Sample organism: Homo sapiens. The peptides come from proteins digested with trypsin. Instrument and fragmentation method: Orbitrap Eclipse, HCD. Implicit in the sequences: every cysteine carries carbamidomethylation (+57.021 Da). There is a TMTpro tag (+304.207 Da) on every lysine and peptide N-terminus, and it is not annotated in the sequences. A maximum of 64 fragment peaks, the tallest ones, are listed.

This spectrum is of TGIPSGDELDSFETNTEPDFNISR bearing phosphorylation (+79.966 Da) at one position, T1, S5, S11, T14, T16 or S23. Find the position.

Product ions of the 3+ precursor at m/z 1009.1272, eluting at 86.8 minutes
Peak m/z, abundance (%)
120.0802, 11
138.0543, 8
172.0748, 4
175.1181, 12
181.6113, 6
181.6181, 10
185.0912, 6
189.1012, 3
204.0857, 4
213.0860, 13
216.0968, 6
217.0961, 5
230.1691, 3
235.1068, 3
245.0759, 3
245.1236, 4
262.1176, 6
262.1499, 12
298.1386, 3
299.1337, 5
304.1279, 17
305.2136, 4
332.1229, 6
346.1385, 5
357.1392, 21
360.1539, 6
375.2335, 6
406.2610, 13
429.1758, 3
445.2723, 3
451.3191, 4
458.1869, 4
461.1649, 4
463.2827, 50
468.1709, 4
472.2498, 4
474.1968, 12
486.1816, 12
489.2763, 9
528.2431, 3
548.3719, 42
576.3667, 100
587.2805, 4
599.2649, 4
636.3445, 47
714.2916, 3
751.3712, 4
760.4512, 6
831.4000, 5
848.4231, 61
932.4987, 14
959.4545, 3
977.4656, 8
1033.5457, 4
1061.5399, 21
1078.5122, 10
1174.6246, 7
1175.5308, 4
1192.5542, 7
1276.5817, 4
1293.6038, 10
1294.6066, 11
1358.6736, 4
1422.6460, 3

A fit to y11+ at 1293.6038 and y12+ at 1422.6460 is obtained with S11 and not with T14. For y9+ at 1078.5122, y10+ at 1192.5542 and y11+ at 1293.6038, S11 gives a match and placement on T16 gives none. Supporting ion data: b7+ at 932.4987, b8+ at 1061.5399 and b9+ at 1174.6246. Fit: S11, not S5. Localized to S11: TGIPSGDELDS(+79.97)FETNTEPDFNISR.

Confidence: near certain
Interpreted peaks: b3+ (576.3667), y7+ (848.4231), b2+ (463.2827), y5+ (636.3445), a3+ (548.3719), internal PSGD (357.1392), b8+ (1061.5399), b7+ (932.4987), internal PD (213.0860), b1+ (406.2610), y2+ (262.1499), internal PDFN (474.1968), y1+ (175.1181), internal PSGDE (486.1816), y11+ isotope (1294.6066), immonium F (120.0802), y11+ (1293.6038), y9+ (1078.5122), y4+ (489.2763), y8+ (977.4656), y10+ (1192.5542), b9+ (1174.6246), y3+ (375.2335), internal FN (262.1176), internal TN (216.0968), internal PS (185.0912), internal PDF (360.1539), b5+ (760.4512), y7-NH3+ (831.4000), y6+ (751.3712), y4-NH3+ (472.2498), y2-NH3+ (245.1236), whole tag (305.2136), a8+ (1033.5457), internal PDFNI (587.2805), y10-NH3+ (1175.5308), internal PSGDEL (599.2649), y11-NH3+ (1276.5817), b11-H3PO4+ (1358.6736), b2-H2O+ (445.2723), y8-H2O+ (959.4545), internal DE (245.0759), y12+ (1422.6460)